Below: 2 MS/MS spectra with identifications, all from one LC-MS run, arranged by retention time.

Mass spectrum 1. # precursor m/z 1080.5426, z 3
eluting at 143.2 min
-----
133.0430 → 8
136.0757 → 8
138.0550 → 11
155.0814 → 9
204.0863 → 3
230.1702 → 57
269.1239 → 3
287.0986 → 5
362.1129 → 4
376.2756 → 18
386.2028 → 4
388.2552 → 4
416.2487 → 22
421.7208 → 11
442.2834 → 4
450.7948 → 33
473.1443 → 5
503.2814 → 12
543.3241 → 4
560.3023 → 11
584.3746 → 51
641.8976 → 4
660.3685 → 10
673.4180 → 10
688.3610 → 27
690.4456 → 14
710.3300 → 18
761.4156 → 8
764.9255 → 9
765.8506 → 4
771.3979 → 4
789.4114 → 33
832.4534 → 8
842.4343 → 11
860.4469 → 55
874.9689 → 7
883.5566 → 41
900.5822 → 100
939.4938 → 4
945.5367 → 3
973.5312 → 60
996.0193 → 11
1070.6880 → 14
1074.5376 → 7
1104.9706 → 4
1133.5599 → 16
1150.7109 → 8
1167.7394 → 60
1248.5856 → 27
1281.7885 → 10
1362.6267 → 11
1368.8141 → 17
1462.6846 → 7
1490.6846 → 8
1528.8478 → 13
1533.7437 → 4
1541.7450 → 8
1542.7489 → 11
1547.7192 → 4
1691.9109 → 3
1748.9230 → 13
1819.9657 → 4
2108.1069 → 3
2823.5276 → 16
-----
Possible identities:
1. [TMT6plex]-WSGQTAIC[Carbamidomethyl]DNGAGYC[Carbamidomethyl]SNPGIPIGTRK[TMT6plex] isolated at M+1, 0.99
Formula: C133[13C]8H222N38[15N]2O43S2; Intensity explained: 88%; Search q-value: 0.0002; Stretches of unproven order: G19-I20, P21-I22, G23-R25
Fragment matches:
-----
133.0430 → 8 C(cam) immonium
136.0757 → 8 Y immonium
138.0550 → 11 unassigned
155.0814 → 9 internal PG
204.0863 → 3 unassigned
230.1702 → 57 intact tag
269.1239 → 3 internal NPG
287.0986 → 5 internal DNG
362.1129 → 4 internal C[Carbamidomethyl]SN
376.2756 → 18 y1
386.2028 → 4 unassigned
388.2552 → 4 a1
416.2487 → 22 b1
421.7208 → 11 unassigned
442.2834 → 4 y6-NH3²⁺
450.7948 → 33 y6²⁺
473.1443 → 5 unassigned
503.2814 → 12 b2
543.3241 → 4 unassigned
560.3023 → 11 b3
584.3746 → 51 y9²⁺
641.8976 → 4 unassigned
660.3685 → 10 a4
673.4180 → 10 y4-NH3
688.3610 → 27 b4
690.4456 → 14 y4
710.3300 → 18 unassigned
761.4156 → 8 a5
764.9255 → 9 y12²⁺
765.8506 → 4 unassigned
771.3979 → 4 b5-H2O
789.4114 → 33 b5
832.4534 → 8 a6
842.4343 → 11 b6-H2O
860.4469 → 55 b6
874.9689 → 7 y14²⁺
883.5566 → 41 y6-NH3
900.5822 → 100 y6
939.4938 → 4 unassigned
945.5367 → 3 a7
973.5312 → 60 b7
996.0193 → 11 y17²⁺
1070.6880 → 14 y8
1074.5376 → 7 precursor-NH3³⁺
1104.9706 → 4 unassigned
1133.5599 → 16 b8
1150.7109 → 8 y9-NH3
1167.7394 → 60 y9
1248.5856 → 27 b9
1281.7885 → 10 y10
1362.6267 → 11 b10
1368.8141 → 17 y11
1462.6846 → 7 a12
1490.6846 → 8 b12
1528.8478 → 13 y12
1533.7437 → 4 unassigned
1541.7450 → 8 unassigned
1542.7489 → 11 unassigned
1547.7192 → 4 b13
1691.9109 → 3 y13
1748.9230 → 13 y14
1819.9657 → 4 y15
2108.1069 → 3 unassigned
2823.5276 → 16 unassigned
-----

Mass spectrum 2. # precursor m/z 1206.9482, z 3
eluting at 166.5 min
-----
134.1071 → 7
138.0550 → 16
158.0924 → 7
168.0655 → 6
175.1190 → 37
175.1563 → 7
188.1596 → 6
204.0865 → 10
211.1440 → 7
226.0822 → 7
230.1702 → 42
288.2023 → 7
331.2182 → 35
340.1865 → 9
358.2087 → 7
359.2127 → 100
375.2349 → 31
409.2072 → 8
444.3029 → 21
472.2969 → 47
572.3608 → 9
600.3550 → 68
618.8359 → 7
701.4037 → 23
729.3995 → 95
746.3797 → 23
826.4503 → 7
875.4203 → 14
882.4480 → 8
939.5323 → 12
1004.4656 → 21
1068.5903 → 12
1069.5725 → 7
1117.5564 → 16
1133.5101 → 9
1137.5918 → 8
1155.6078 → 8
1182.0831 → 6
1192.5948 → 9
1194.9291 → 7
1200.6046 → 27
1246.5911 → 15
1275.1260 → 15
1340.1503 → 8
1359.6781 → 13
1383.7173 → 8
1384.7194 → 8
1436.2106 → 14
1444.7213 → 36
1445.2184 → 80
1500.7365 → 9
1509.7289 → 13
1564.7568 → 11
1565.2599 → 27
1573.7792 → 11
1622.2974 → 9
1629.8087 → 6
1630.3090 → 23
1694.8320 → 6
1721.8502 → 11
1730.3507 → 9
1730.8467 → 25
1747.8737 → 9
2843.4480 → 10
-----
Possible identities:
1. [TMT6plex]-EIQEPLESVEVNQETFRLLEEENQESLR isolated at M+2, 0.99
Formula: C152[13C]4H251N40[15N]O57; Intensity explained: 81%; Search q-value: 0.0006; Stretches of unproven order: V11-E14, T15-R17, N23-E25
Fragment matches:
-----
134.1071 → 7 unassigned
138.0550 → 16 unassigned
158.0924 → 7 y1-NH3
168.0655 → 6 unassigned
175.1190 → 37 y1
175.1563 → 7 unassigned
188.1596 → 6 unassigned
204.0865 → 10 unassigned
211.1440 → 7 internal PL
226.0822 → 7 unassigned
230.1702 → 42 intact tag
288.2023 → 7 y2
331.2182 → 35 a1
340.1865 → 9 internal EPL
358.2087 → 7 y3-NH3
359.2127 → 100 b1
375.2349 → 31 y3
409.2072 → 8 unassigned
444.3029 → 21 a2
472.2969 → 47 b2
572.3608 → 9 a3
600.3550 → 68 b3
618.8359 → 7 unassigned
701.4037 → 23 a4
729.3995 → 95 b4
746.3797 → 23 y6
826.4503 → 7 b5
875.4203 → 14 y7
882.4480 → 8 y14²⁺
939.5323 → 12 b6
1004.4656 → 21 y8
1068.5903 → 12 unassigned
1069.5725 → 7 unassigned
1117.5564 → 16 y18²⁺
1133.5101 → 9 y9
1137.5918 → 8 b8-H2O
1155.6078 → 8 b8
1182.0831 → 6 y19²⁺
1192.5948 → 9 unassigned
1194.9291 → 7 unassigned
1200.6046 → 27 precursor-NH3³⁺
1246.5911 → 15 y10
1275.1260 → 15 y21²⁺
1340.1503 → 8 unassigned
1359.6781 → 13 y11
1383.7173 → 8 b10
1384.7194 → 8 b10 13C
1436.2106 → 14 unassigned
1444.7213 → 36 y24²⁺
1445.2184 → 80 y24²⁺ 13C
1500.7365 → 9 y25-NH3²⁺
1509.7289 → 13 unassigned
1564.7568 → 11 y26-NH3²⁺
1565.2599 → 27 y26-NH3²⁺ 13C
1573.7792 → 11 unassigned
1622.2974 → 9 unassigned
1629.8087 → 6 y27²⁺
1630.3090 → 23 y27²⁺ 13C
1694.8320 → 6 unassigned
1721.8502 → 11 b27²⁺
1730.3507 → 9 unassigned
1730.8467 → 25 unassigned
1747.8737 → 9 unassigned
2843.4480 → 10 unassigned
-----

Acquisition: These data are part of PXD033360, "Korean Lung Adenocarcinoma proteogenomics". This sample is of Homo sapiens origin. Recorded for this sample: material: lung tissue; clinical group: never-smoker lung adenocarcinoma without EGFR or ALK alteration; extract: tryptic peptides, high-pH reversed-phase fraction, global proteome; fraction: 9. Digestion of the proteins employed trypsin. Fragmentation by HCD; spectra measured on Q Exactive.